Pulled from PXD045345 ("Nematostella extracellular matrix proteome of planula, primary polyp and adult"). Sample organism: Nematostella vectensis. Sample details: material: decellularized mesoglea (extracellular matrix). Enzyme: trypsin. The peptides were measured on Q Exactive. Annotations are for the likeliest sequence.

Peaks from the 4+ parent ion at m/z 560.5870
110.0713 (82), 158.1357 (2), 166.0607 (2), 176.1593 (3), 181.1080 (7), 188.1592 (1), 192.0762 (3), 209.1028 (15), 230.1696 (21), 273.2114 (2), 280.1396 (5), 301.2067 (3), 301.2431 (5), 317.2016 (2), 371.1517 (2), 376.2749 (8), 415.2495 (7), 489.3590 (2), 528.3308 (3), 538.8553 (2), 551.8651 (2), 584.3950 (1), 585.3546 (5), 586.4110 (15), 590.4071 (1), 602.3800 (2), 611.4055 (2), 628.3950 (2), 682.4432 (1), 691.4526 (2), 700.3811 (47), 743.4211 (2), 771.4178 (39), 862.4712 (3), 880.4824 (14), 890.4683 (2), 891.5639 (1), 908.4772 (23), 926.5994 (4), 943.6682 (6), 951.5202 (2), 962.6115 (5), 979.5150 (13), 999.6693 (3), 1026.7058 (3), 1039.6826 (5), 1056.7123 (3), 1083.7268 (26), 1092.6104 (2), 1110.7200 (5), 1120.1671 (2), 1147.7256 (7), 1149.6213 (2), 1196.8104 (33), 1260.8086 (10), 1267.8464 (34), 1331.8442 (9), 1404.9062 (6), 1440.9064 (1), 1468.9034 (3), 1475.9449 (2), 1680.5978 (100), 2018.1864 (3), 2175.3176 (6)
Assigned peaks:
m/z 376.2749: y1+
m/z 489.3590: y2+
m/z 586.4110: y3+
m/z 943.6682: y4+
m/z 1147.7256: y6+
m/z 1260.8086: y7+
m/z 1331.8442: y8+
m/z 1468.9034: y9+
m/z 301.2067: b1+
m/z 415.2495: b2+
m/z 528.3308: b3+
m/z 585.3546: b4+
m/z 700.3811: b5+
m/z 771.4178: b6+
m/z 908.4772: b7+
m/z 979.5150: b8+
m/z 1149.6213: b10+
m/z 1026.7058: y5-CH4SO+
m/z 1083.7268: y6-CH4SO+
m/z 1196.8104: y7-CH4SO+
m/z 1267.8464: y8-CH4SO+
m/z 1404.9062: y9-CH4SO+
m/z 1475.9449: y10-CH4SO+
m/z 890.4683: b7-H2O+
m/z 273.2114: a1+
m/z 743.4211: a6+
m/z 880.4824: a7+
m/z 951.5202: a8+
m/z 1120.1671: parent++
m/z 181.1080: internal AH-CO
m/z 209.1028: internal AH
m/z 280.1396: internal AHA
m/z 110.0713: imm. H
m/z 230.1696: tag ion
Proposed sequence: (+229.16)-ANIGDAHALGM(+15.99)K(+229.16)PLK(+229.16)
How sure: confident
Modified residues: a TMT 6/10/11-plex tag on the N-terminus, oxidation on M11, a TMT 6/10/11-plex tag on K12 and a TMT 6/10/11-plex tag on K15
Chemical formula: C91[13C]12H174N23[15N]3O26S
Intensity explained: 72%
Bonds covered: 14 of 14
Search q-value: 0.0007
Source protein: alanine transaminase (NEMVEDRAFT_v1g236165, A7T0S1)
Location: 65-79
Protein's organism: Nematostella vectensis
Order taken from the database: none